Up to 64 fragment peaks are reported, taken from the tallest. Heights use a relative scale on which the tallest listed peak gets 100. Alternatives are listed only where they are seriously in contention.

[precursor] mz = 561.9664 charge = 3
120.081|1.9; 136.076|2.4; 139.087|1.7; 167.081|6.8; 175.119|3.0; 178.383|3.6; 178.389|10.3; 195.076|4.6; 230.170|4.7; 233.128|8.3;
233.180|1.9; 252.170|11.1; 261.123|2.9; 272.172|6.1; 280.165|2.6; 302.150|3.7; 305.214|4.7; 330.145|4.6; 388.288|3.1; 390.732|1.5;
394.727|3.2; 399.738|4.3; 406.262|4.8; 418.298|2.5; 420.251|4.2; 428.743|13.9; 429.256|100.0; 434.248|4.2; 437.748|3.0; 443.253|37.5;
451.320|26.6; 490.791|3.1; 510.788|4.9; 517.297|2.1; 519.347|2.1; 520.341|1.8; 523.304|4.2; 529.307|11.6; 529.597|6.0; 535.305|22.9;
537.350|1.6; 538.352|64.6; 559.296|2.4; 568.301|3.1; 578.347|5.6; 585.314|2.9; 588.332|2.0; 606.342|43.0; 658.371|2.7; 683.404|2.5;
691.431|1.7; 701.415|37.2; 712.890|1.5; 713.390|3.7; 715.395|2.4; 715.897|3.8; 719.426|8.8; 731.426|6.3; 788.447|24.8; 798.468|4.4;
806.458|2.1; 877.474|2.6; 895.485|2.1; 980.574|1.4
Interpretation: (tmtpro)-TEALS(ph)PYSK(tmtpro) (99%)
Precursor mass error: -0.2 ppm
Explained intensity: 51%
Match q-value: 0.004
Species: Mus musculus
Order not fixed by the main ion series: none
Matched peaks: Imm-Y (136.076), internal PY-CO (233.128), internal PY (261.123), tag ion (305.214), y4-H2O^2 (390.732), y4^2 (399.738), b1 (406.262), y5-H3PO4^2 (434.248), y1 (451.320), y6-H3PO4^2 (490.791), b2-H2O (517.297), y2-H2O (520.341), precursor-H3PO4^3 (529.307), b2 (535.305), y2 (538.352), a3 (578.347), b3-H2O (588.332), b3 (606.342), y3-H2O (683.404), a4 (691.431), y3 (701.415), b4 (719.426), b5-H3PO4 (788.447), y4 (798.468), y6-H3PO4 (980.574)

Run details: Sample origin: Mus musculus. Sample details: strain: Collaborative Cross strains (mixed in multiplex); material: kidney; treatment: fasted 6 hours; extract: Fe-NTA phosphopeptide enrichment; multiplexed samples: male and female mice of 58 Collaborative Cross strains plus pooled reference. Cleavage enzyme: Lys-C. Fragmentation was carried out by HCD.